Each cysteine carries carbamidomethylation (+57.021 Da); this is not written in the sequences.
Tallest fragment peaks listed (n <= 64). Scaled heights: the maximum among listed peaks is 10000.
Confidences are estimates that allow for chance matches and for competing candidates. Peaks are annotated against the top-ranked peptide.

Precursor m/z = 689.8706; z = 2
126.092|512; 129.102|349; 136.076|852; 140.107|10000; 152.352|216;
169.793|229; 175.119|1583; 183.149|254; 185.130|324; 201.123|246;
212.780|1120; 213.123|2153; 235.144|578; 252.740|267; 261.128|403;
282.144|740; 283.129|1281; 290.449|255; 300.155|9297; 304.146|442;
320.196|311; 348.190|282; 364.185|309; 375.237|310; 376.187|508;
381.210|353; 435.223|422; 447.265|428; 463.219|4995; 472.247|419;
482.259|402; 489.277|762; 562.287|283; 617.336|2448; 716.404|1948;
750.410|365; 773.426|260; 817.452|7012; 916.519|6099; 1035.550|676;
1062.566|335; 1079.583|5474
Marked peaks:
mz,ion
175.119,y1 +R
375.237,y3 +TV
489.277,y4 +N
617.336,y5 +Q
716.404,y6 +V
817.452,y7 +T
916.519,y8 +V
1079.583,y9 +Y
300.155,b2 +DK[Propionyl]
463.219,b3 +Y
562.287,b4 +V
472.247,y4-NH3
1062.566,y9-NH3
282.144,b2-H2O
283.129,b2-NH3
435.223,a3
201.123,int. VT
320.196,int. K[Propionyl]Y-CO
348.190,int. K[Propionyl]Y
364.185,int. YVT
136.076,Imm-Y
Suggested sequence: DK[Propionyl]YVTVQNTVR (prob. 90%)
PTMs: propionylation on K2
Molecular formula: C60H99N17O20
Error: +1.0 ppm
Intensity explained: 69%
Cleavages seen: 8 of 10
Precursor neutral mass: 1377.727 Da

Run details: Sample source (organism): Mus musculus. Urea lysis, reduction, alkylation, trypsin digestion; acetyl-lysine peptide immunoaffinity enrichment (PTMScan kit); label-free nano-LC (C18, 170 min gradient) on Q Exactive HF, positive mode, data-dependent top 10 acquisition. Sample conditions: strain: 3T3-L1; material: differentiating adipocyte cells; extract: acetyl-lysine peptide immunoaffinity enrichment. The digesting enzyme was trypsin. Acquired on Q Exactive HF.